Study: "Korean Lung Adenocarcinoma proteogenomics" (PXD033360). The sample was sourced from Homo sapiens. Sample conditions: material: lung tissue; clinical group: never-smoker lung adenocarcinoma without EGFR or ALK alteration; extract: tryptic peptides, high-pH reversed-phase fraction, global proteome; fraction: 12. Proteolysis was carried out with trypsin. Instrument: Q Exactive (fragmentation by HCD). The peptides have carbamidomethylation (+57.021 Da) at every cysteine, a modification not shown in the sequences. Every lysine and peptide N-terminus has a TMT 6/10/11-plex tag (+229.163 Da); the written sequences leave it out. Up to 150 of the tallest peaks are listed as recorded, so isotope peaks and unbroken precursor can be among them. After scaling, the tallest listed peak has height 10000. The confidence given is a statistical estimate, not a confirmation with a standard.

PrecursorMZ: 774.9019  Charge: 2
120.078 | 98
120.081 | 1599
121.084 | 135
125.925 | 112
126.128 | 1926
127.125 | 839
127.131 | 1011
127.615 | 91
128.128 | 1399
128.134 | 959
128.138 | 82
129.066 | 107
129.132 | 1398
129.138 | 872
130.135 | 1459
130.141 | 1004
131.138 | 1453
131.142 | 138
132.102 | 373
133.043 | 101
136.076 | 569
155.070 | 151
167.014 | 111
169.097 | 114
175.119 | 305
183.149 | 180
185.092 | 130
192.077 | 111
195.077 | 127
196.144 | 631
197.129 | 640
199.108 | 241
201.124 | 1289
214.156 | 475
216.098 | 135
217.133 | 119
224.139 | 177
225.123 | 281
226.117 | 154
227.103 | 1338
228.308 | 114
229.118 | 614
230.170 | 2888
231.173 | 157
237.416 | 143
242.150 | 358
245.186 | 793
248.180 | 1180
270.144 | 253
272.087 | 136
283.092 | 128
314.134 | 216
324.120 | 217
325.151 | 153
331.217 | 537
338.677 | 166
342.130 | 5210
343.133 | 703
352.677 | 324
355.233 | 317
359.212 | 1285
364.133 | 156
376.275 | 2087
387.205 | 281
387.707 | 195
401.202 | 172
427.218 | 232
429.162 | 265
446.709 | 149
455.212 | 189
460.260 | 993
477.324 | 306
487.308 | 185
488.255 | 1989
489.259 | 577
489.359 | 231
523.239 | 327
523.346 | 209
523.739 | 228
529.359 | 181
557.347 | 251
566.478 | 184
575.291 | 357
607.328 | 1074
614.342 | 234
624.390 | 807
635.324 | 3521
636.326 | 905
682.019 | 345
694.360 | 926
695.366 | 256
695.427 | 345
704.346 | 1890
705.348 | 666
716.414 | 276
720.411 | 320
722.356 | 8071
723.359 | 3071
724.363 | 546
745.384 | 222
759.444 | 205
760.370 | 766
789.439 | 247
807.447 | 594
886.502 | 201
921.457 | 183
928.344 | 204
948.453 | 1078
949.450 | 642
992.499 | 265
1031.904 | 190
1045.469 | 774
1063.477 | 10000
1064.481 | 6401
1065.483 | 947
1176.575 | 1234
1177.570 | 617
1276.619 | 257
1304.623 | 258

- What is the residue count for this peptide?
  Length: 11 residues.

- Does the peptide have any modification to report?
  None.

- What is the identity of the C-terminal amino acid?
  Residue: leucine or isoleucine (L/I).

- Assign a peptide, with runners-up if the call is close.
  EEFSPEDIQII
Posterior probability: 99%

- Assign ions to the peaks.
  m/z 120.081: imm F
m/z 121.084: imm F 13C
m/z 126.128: tag reporter
m/z 127.125: tag reporter
m/z 127.131: tag reporter
m/z 128.128: tag reporter
m/z 128.134: tag reporter
m/z 128.138: tag reporter
m/z 129.132: tag reporter
m/z 129.138: tag reporter
m/z 130.135: tag reporter
m/z 130.141: tag reporter
m/z 131.138: tag reporter
m/z 131.142: tag reporter
m/z 132.102: y1
m/z 185.092: internal SP
m/z 199.108: internal PE-CO
m/z 201.124: internal DI-CO
m/z 214.156: internal IQ-CO
m/z 227.103: internal PE
m/z 229.118: internal DI
m/z 230.170: intact tag
m/z 231.173: intact tag 13C
m/z 242.150: internal IQ
m/z 245.186: y2
m/z 314.134: internal SPE
m/z 324.120: internal PED-H2O
m/z 331.217: a1
m/z 342.130: internal PED
m/z 343.133: internal PED 13C
m/z 355.233: y3-H2O
m/z 359.212: b1
m/z 429.162: internal SPED
m/z 455.212: internal PEDI
m/z 460.260: a2
m/z 488.255: b2
m/z 489.259: b2 13C
m/z 607.328: a3
m/z 635.324: b3
m/z 636.326: b3 13C
m/z 694.360: a4
m/z 695.366: a4 13C
m/z 704.346: b4-H2O
m/z 705.348: b4-H2O 13C
m/z 722.356: b4
m/z 723.359: b4 13C
m/z 724.363: b4 13C2
m/z 948.453: b6
m/z 949.450: b6 13C
m/z 1045.469: b7-H2O
m/z 1063.477: b7
m/z 1064.481: b7 13C
m/z 1065.483: b7 13C2
m/z 1276.619: a9
m/z 1304.623: b9

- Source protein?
  Conserved oligomeric Golgi complex subunit 3 (COG3, Q96JB2), residues 802 to 812.

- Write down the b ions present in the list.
  b1, b2, b3, b4, b6, b7 and b9.

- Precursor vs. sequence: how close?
  The expected m/z is 774.9034, making the error -1.9 ppm.